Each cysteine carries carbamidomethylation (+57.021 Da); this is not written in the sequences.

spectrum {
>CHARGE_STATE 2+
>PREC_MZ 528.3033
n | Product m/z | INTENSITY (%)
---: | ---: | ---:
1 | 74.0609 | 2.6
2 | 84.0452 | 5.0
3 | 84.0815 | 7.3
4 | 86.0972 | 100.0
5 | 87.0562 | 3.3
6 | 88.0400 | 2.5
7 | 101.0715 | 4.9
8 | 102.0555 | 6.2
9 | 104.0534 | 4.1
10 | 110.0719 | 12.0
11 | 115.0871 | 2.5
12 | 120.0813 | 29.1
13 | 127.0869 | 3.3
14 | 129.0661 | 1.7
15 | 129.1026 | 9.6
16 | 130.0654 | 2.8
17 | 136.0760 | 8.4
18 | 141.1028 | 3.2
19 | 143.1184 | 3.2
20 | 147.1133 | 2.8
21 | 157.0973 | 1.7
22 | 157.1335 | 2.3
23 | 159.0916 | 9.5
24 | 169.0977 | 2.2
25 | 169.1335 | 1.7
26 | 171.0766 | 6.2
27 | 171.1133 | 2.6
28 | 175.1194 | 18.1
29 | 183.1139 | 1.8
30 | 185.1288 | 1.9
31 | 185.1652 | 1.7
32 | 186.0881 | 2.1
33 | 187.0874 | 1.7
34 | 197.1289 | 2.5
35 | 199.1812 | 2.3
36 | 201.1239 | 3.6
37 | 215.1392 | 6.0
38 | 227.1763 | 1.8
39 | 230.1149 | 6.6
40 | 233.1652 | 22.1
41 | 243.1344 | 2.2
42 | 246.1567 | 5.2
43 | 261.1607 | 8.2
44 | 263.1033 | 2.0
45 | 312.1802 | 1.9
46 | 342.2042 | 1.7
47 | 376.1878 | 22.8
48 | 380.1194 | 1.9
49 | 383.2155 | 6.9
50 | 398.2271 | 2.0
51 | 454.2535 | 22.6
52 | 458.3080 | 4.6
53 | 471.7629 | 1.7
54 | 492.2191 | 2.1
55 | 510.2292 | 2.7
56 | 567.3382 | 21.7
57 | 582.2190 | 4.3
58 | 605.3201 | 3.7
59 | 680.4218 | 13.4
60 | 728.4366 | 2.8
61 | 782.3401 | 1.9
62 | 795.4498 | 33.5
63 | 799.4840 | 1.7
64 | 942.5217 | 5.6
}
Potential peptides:
1. LFDLLAAHR (prob. 99%)
Modifications: none; Monoisotopic mass: 1054.5924 Da; Error: -0.3 ppm; Explained intensity: 69%; Precursor neutral mass: 1054.592 Da
Matched peaks: imm. L/I (86.0972), y7 (795.4498), imm. F (120.0813), b3 (376.1878), y4 (454.2535), a2 (233.1652), y5 (567.3382), y1 (175.1194), y6 (680.4218), imm. H (110.0719), b2 (261.1607), y3 (383.2155), y8 (942.5217), imm. D (88.0400), int. LL-CO (199.1812), int. LA-CO (157.1335), y7(2+) (398.2271), int. FD (263.1033), y2 (312.1802), int. LA (185.1288), int. LL (227.1763), int. DLL (342.2042), y8(2+) (471.7629)

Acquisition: The biological material was derived from Enterobacter cloacae. Sample conditions: strain: ATCC 23355; material: cell lysate; extract: streptavidin enrichment of click-labelled proteins. The digesting enzyme was trypsin. The spectra were recorded on Q Exactive Plus. Multiply charged fragments may be listed at their singly charged m/z, since the data were charge-deconvoluted.